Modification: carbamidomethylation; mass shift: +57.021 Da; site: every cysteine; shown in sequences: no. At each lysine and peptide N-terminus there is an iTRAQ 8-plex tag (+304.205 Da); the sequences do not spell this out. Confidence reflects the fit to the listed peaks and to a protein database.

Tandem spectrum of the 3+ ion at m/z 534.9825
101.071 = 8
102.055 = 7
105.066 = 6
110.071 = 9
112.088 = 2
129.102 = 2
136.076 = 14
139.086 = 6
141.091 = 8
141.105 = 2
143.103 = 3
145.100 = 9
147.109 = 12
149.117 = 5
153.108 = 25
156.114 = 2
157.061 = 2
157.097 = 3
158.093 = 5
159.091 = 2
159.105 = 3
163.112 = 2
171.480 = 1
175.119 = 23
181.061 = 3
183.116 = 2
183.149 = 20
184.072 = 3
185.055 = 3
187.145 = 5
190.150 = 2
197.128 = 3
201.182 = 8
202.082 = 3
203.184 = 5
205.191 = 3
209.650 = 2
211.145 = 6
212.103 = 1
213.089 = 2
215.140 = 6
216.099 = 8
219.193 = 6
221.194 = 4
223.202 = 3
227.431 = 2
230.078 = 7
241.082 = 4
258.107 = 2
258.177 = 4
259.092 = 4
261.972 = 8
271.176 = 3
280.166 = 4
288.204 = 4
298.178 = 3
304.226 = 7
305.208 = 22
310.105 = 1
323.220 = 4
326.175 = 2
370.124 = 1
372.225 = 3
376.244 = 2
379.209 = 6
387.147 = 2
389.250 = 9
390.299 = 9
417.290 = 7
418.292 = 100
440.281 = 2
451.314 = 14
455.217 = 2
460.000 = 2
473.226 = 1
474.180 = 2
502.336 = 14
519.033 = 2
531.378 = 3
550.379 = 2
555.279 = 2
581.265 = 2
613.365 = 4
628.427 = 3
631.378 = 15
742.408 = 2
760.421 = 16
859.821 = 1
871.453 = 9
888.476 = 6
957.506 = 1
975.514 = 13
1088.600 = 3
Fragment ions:
* 101.071 = imm Q
* 102.055 = imm E
* 112.088 = imm R-NH3
* 158.093 = y1-NH3
* 175.119 = y1
* 183.149 = internal-PL-CO
* 187.145 = internal-IT-CO
* 197.128 = internal-IT-H2O
* 211.145 = internal-PL
* 215.140 = internal-IT
* 216.099 = internal-SQ
* 241.082 = internal-EE-H2O
* 258.107 = internal-QE
* 259.092 = internal-EE
* 271.176 = y2-NH3
* 280.166 = internal-PLS-H2O
* 288.204 = y2
* 298.178 = internal-PLS
* 372.225 = y3-NH3
* 389.250 = y3
* 390.299 = a1
* 418.292 = b1
* 473.226 = internal-EEIT
* 474.180 = internal-SQEE
* 502.336 = y4
* 555.279 = internal-PLSQE
* 613.365 = y5-H2O
* 628.427 = b3
* 631.378 = y5
* 742.408 = y6-H2O
* 760.421 = y6
* 871.453 = y7-NH3
* 888.476 = y7
* 957.506 = y8-H2O
* 975.514 = y8
* 1088.600 = y9
Possible sequences: {"IPLSQEEITLR": "99%"}
PTMs: only the fixed ones
Calculated mass: 1601.9295 Da
Error: -2.4 ppm
Backbone bonds with an ion: 10 of 10

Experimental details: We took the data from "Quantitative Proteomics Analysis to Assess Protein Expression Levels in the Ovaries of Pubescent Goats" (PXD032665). The biological source of the sample is Capra hircus. Sample details: strain: Anhui white goat; material: ovary; itraq mix: prepubertal and pubertal ovaries. The sample was digested using trypsin. MS/MS acquired on Q Exactive HF.